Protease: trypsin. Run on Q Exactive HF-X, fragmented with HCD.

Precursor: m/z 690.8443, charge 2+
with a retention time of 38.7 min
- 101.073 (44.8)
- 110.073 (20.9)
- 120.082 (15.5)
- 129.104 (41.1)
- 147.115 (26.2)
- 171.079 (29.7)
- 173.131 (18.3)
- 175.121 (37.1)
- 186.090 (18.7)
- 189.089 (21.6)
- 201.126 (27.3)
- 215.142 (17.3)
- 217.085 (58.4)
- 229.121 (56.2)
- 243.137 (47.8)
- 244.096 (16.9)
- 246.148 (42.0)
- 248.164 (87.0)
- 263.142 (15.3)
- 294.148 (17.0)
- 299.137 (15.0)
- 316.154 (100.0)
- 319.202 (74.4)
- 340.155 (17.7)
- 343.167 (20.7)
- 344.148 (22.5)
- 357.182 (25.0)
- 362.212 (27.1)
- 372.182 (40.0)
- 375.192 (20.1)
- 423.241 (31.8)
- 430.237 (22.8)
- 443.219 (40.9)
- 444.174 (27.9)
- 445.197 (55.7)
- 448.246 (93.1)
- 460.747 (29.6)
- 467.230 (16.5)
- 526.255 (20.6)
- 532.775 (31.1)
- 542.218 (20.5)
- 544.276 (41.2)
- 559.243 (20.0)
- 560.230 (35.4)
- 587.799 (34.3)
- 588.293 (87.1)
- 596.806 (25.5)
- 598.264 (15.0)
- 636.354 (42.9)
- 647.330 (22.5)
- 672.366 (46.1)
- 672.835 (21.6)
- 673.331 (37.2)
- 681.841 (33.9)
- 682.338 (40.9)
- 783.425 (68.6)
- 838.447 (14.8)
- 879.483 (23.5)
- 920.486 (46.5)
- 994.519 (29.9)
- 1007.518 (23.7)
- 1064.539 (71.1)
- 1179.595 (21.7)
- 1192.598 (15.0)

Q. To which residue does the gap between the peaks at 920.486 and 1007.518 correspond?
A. The spacing comes out at 87.032. That corresponds to serine (S), residue mass 87.032.

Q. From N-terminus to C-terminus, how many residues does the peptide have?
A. A total of 12 residues.

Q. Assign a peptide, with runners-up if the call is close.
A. STQGSHFNVTFR
Confidence in the match: 99%
Could also be: n/a

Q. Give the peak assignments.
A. imm. Q (101.073) | imm. H (110.073) | imm. F (120.082) | b2-H2O (171.079) | y1 (175.121) | b2 (189.089) | b3-H2O (299.137) | y3 (423.241) | b5-NH3 (444.174) | y7++ (460.747) | y9++ (532.775) | y10-H2O++ (587.799) | y10-NH3++ (588.293) | y10++ (596.806) | b6 (598.264) | y5 (636.354) | y11++ (647.330) | parent-H2O++ (681.841) | parent-NH3++ (682.338) | y6 (783.425) | y7 (920.486) | y8 (1007.518) | y9 (1064.539) | y10 (1192.598)

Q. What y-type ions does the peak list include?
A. y1, y3, y5, y6, y7, y8, y9, y10 and y11.

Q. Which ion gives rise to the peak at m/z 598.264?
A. Peak at m/z 598.264, assigned b6: the first 6 residues (STQGSH), charge 1+.